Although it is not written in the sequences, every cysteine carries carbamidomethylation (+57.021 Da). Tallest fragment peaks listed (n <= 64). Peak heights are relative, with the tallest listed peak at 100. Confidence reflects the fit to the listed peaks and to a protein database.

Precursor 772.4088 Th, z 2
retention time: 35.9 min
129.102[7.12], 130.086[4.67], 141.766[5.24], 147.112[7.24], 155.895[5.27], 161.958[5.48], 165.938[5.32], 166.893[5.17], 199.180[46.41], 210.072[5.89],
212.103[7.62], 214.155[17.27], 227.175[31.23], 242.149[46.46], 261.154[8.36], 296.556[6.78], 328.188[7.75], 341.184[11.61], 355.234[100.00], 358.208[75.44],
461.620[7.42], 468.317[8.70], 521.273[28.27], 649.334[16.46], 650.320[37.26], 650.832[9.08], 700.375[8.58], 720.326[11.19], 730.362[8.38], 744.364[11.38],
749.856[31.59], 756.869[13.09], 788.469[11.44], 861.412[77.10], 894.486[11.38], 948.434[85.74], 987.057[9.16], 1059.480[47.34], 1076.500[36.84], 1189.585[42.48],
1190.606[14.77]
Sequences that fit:
  LLQIQSPDQYPNK - 0.99
Bond coverage: 10 of 12; Source protein: F-box only protein 5 (FBXO5, Q9UKT4); Residues: 177-189; Taxon: Homo sapiens; Stretches of unproven order: P7-D8
Assignments: 129.10 [y(1)-H2O]; 130.09 [y(1)-NH3]; 147.11 [y(1)]; 199.18 [a(2)]; 212.10 [internal PN]; 214.16 [internal LQ-CO]; 227.18 [b(2)]; 242.15 [internal LQ]; 261.15 [y(2)]; 341.18 [y(3)-NH3]; 355.23 [b(3)]; 358.21 [y(3)]; 468.32 [b(4)]; 521.27 [y(4)]; 649.33 [y(5)]; 650.32 [y(11)-H2O 2+]; 861.41 [y(7)]; 948.43 [y(8)]; 1059.48 [y(9)-NH3]; 1076.50 [y(9)]; 1189.59 [y(10)]

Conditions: Sample species: Homo sapiens. The spectra were recorded with HCD fragmentation.